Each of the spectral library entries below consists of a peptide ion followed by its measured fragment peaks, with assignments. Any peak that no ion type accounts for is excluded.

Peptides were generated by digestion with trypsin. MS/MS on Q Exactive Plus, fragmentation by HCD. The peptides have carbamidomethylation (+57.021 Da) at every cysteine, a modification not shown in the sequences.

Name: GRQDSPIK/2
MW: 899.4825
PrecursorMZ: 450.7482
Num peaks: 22
70.066 100 imm P
84.045 5 imm Q-NH3
84.081 52 imm K-NH3
86.097 59 imm L/I
129.102 79 y1-H2O
130.086 63 y1-NH3
147.113 86 y1
197.102 5 b2-NH3
214.128 4 b2
260.196 5 y2
263.621 7 b5-H2O(2+)
272.627 21 b5(2+)
312.148 21 b6-H2O(2+)
321.153 31 b6(2+)
357.248 8 y3
444.283 11 y4
457.215 36 b4
526.236 14 b5-H2O
544.247 75 b5
641.298 4 b6
726.389 44 a7
754.383 23 b7
P(correct): 98%

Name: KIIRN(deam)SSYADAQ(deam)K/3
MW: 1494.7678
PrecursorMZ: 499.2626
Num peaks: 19
129.102 100 y1-H2O
130.086 28 y1-NH3
136.076 37 imm Y
147.113 43 y1
258.145 13 y2-H2O
276.156 6 y2
305.190 25 b5-NH3(2+)
313.702 15 b5(2+)
347.192 17 y3
385.219 10 int. IRN(deam)
462.220 7 y4
493.588 7 precursor-NH3(3+)
493.924 8 precursor-NH3(3+) isotope
533.252 12 y5
575.293 9 b10(2+)
627.801 16 y11(2+)
684.342 16 y12(2+)
696.323 6 y6
870.383 25 y8
P(correct): 95%

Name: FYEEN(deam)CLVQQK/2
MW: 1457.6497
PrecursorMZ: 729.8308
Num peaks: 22
101.071 9 imm Q
120.080 71 imm F
129.102 37 y1-H2O
130.086 10 y1-NH3
136.075 100 imm Y
147.112 26 y1
228.133 7 int. VQ
257.160 8 y2-H2O
258.143 13 y2-NH3
265.116 8 int. YE-CO
275.169 10 y2
283.142 90 a2
293.111 8 int. YE
311.138 18 b2
385.216 20 y3-H2O
386.200 24 y3-NH3
403.229 14 y3
502.299 14 y4
775.410 10 y6
890.430 16 y7
1019.477 19 y8
1148.514 25 y9
P(correct): 99%

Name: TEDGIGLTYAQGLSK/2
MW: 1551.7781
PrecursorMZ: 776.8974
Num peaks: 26
129.102 84 y1-H2O
130.086 30 y1-NH3
136.075 69 imm Y
143.117 20 int. GI-CO
147.112 63 y1
171.112 22 int. GI
173.128 20 int. LS-CO
187.143 16 int. LT-CO
201.123 26 int. LS
203.101 74 a2
215.137 22 int. LT
231.096 49 b2
234.144 22 y2
240.132 14 int. GLS-H2O
258.143 22 int. GLS
403.142 22 b4
404.249 26 y4
532.308 17 y5
603.348 36 y6
766.407 30 y7
867.455 53 y8
980.530 17 y9
1037.554 100 y10
1207.661 17 y12
1322.696 20 y13
1323.688 21 y13 isotope
P(correct): 99%